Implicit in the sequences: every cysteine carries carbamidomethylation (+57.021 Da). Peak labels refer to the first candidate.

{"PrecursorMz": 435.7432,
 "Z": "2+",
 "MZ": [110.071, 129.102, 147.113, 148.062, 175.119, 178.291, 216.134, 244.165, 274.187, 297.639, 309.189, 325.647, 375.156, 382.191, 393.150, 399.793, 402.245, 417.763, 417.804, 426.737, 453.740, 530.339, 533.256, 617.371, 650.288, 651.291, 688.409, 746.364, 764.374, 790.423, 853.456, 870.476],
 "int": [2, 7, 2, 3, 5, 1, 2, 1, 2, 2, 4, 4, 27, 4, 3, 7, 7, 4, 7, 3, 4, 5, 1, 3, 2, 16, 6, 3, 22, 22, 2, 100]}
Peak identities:
mz,ion
175.119,y1 +R
274.187,y2 +V
402.245,y3 +Q
530.339,y4 +K
617.371,y5 +S
309.189,y5++
688.409,y6 +A
426.737,precursor-H2O++
870.476,precursor
Match: Q[Ammonia-loss]AASKQVR (prob. 0.40)
Neutral mass: 869.472 Da

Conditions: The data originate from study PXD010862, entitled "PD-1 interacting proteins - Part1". Origin (species): Mus musculus. The sample: material: CD4+ effector T cells; extract: Strep-Tactin affinity purification of PD-1 complexes. The protease here was trypsin. Measurements were performed with Orbitrap Fusion Lumos as the instrument. Fragment m/z values are singly charged equivalents where a charge could be assigned, and as recorded otherwise.